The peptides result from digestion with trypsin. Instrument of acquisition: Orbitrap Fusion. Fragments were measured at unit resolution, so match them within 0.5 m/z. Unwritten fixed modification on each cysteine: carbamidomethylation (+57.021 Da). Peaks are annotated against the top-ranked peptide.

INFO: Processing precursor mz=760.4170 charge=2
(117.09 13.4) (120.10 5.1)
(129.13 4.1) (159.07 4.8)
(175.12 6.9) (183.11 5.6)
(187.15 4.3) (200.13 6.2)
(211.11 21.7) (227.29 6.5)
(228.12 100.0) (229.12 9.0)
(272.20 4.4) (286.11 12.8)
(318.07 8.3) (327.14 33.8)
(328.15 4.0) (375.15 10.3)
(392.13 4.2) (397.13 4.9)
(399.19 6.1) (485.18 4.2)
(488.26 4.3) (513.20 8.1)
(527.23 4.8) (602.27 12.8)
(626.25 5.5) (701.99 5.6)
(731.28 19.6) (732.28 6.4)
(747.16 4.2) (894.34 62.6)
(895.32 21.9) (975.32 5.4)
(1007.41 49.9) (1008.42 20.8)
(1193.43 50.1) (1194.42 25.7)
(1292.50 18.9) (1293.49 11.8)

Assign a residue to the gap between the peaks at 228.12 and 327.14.
The distance between the peaks is 99.02, which fits the residue mass of valine (V), 99.07.

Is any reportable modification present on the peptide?
Negative.

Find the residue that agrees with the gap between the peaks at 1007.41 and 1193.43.
The gap amounts to 186.02; the matching residue is tryptophan (W) at residue mass 186.08.

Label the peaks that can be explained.
175.12 y1+ +R
375.15 y3+ +SL
488.26 y4+ +I
602.27 y5+ +N
731.28 y6+ +E
894.34 y7+ +Y
1007.41 y8+ +L
1193.43 y9+ +W
1292.50 y10+ +V
228.12 b2+ +VQ
327.14 b3+ +V
513.20 b4+ +W
626.25 b5+ +L
211.11 b2-NH3+
200.13 a2+
485.18 a4+
159.07 imm(W)
732.28 y6+ isotope
895.32 y7+ isotope
1008.42 y8+ isotope
1194.42 y9+ isotope
1293.49 y10+ isotope

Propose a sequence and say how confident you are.
VQVWLYENISLR (99%)

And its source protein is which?
Probable small nuclear ribonucleoprotein E (SmE, Q9VLV5, Drosophila melanogaster), residues 30 to 41.

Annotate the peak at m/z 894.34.
The m/z 894.34 peak is y7+, meaning the last 7 residues (YENISLR), charge 1+.

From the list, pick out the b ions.
b2, b3, b4 and b5.

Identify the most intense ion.
m/z 228.12 = b2+; the first 2 residues (VQ), charge 1+.